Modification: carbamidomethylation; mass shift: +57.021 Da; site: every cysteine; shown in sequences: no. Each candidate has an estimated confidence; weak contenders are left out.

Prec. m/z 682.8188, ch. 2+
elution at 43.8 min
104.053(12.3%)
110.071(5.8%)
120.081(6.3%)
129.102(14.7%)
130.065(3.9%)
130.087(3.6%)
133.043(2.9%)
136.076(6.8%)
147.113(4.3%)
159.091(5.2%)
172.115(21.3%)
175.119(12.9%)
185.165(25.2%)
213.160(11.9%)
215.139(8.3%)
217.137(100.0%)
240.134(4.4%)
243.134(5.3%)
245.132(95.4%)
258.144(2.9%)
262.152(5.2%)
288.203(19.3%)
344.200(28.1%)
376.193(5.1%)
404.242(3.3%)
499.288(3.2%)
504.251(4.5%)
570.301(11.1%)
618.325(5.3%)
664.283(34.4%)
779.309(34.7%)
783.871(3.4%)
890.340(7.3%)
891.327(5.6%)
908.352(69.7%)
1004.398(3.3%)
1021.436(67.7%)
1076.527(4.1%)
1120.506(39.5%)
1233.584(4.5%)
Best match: MLVIEDCQNSR
Probability: 99%
Elemental formula: C54H93N17O20S2
Matched intensity: 81%
Source protein: T-complex protein 1 subunit epsilon (DPMN_078867, A0A9D3YRZ6)
Location: 371-381
Order not fixed by the main ion series: none
Fragment annotation:
104.053(12.3%) = immonium M
110.071(5.8%) = n/a
120.081(6.3%) = n/a
129.102(14.7%) = n/a
130.065(3.9%) = n/a
130.087(3.6%) = n/a
133.043(2.9%) = immonium C(cam)
136.076(6.8%) = n/a
147.113(4.3%) = n/a
159.091(5.2%) = n/a
172.115(21.3%) = n/a
175.119(12.9%) = y1
185.165(25.2%) = internal LV-CO
213.160(11.9%) = internal LV
215.139(8.3%) = internal IE-CO
217.137(100.0%) = a2
240.134(4.4%) = n/a
243.134(5.3%) = internal IE
245.132(95.4%) = b2
258.144(2.9%) = n/a
262.152(5.2%) = y2
288.203(19.3%) = n/a
344.200(28.1%) = b3
376.193(5.1%) = y3
404.242(3.3%) = n/a
499.288(3.2%) = n/a
504.251(4.5%) = y4
570.301(11.1%) = n/a
618.325(5.3%) = n/a
664.283(34.4%) = y5
779.309(34.7%) = y6
783.871(3.4%) = n/a
890.340(7.3%) = y7-H2O
891.327(5.6%) = y7-NH3
908.352(69.7%) = y7
1004.398(3.3%) = n/a
1021.436(67.7%) = y8
1076.527(4.1%) = n/a
1120.506(39.5%) = y9
1233.584(4.5%) = y10

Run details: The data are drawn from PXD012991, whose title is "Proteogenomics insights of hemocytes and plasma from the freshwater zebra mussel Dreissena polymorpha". Species: Dreissena polymorpha. Digestion: trypsin. Instrument used: Q Exactive.